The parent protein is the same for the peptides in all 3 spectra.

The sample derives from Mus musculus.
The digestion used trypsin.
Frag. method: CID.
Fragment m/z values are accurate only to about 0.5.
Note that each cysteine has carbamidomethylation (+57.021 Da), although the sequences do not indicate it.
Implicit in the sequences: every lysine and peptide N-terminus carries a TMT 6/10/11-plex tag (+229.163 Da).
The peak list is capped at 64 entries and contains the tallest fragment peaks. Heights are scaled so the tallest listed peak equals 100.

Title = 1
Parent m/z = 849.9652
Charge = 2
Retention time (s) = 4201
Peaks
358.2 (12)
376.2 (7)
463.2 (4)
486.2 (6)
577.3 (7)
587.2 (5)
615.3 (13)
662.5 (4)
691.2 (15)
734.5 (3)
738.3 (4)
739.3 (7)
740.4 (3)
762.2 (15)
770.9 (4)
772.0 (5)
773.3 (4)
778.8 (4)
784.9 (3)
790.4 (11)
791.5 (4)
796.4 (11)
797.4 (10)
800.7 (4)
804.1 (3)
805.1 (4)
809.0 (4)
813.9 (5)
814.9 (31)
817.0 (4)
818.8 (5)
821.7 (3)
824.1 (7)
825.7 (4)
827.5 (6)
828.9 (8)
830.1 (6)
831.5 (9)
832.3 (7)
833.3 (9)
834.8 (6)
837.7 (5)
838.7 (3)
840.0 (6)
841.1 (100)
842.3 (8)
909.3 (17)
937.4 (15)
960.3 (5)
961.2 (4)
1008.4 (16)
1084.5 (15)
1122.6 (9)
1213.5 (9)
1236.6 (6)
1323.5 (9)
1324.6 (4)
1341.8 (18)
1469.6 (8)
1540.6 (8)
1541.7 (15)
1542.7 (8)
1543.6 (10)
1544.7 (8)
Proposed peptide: QQEFFVNNSK
Estimated confidence: secure
Close rivals: -
Annotated peaks:
- 358.2: b1+ or y1-H2O+
- 376.2: y1+
- 463.2: y2+
- 486.2: b2+
- 577.3: y3+
- 587.2: a3+
- 615.3: b3+
- 691.2: y4+
- 762.2: b4+
- 773.3: y5-NH3+
- 790.4: y5+
- 791.5: y5+ 13C
- 841.1: prec-H2O++
- 909.3: b5+
- 937.4: y6+
- 1008.4: b6+
- 1084.5: y7+
- 1122.6: b7+
- 1213.5: y8+
- 1236.6: b8+
- 1323.5: b9+

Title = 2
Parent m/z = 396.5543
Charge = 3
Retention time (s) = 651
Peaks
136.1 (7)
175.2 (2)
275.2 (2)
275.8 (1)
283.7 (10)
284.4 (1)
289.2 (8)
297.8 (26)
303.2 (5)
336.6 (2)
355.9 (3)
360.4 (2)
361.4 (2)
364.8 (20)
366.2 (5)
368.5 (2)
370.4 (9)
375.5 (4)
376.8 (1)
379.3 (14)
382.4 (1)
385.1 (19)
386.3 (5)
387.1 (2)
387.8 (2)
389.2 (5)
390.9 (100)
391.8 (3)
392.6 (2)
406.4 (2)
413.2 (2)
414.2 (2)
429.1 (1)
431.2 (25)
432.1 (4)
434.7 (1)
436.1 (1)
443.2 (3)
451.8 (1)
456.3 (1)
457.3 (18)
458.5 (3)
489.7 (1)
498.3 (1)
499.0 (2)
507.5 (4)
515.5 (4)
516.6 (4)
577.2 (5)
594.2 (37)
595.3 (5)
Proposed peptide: INHYQQR
Estimated confidence: secure
Close rivals: -
Annotated peaks:
- 136.1: Y immonium
- 175.2: y1+
- 297.8: y4++ or b3++
- 303.2: y2+
- 366.2: y5++
- 370.4: b4-H2O++
- 379.3: b4++
- 390.9: prec-H2O+++
- 431.2: y3+
- 432.1: y3+ 13C
- 443.2: b5++
- 457.3: b2+
- 458.5: b2+ 13C
- 594.2: y4+
- 595.3: y4+ 13C

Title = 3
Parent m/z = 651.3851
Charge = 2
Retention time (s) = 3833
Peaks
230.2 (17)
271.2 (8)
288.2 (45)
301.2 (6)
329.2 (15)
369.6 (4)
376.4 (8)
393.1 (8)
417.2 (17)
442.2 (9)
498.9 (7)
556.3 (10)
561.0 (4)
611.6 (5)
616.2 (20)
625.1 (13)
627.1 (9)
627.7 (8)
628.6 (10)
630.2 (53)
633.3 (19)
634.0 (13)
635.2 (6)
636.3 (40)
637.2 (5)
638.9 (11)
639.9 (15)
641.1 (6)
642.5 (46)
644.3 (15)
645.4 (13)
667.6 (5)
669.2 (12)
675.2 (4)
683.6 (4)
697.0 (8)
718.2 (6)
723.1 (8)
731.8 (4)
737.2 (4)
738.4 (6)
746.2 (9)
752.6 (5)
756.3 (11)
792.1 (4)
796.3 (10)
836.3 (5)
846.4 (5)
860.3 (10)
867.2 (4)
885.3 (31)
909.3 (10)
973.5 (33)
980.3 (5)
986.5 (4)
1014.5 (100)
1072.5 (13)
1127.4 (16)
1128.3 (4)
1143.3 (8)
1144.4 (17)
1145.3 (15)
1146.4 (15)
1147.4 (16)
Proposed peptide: VLNLSEELR
Estimated confidence: secure
Close rivals: -
Annotated peaks:
- 288.2: y2+
- 301.2: a1+
- 329.2: b1+
- 417.2: y3+
- 442.2: b2+
- 556.3: b3+
- 616.2: y5-NH3+
- 633.3: y5+
- 642.5: prec-H2O++
- 669.2: b4+
- 738.4: b5-H2O+
- 746.2: y6+
- 756.3: b5+
- 860.3: y7+
- 885.3: b6+
- 973.5: y8+
- 986.5: a7+
- 1014.5: b7+
- 1127.4: b8+
- 1128.3: b8+ 13C

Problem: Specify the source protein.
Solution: Disheveled-associated activator of morphogenesis 1 (Daam1, Q8BPM0).

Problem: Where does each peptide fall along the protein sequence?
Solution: QQEFFVNNSK (655-664), INHYQQR (766-772), VLNLSEELR (870-878).

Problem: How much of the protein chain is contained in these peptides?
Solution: 26 of 1077 residues, which is 2%.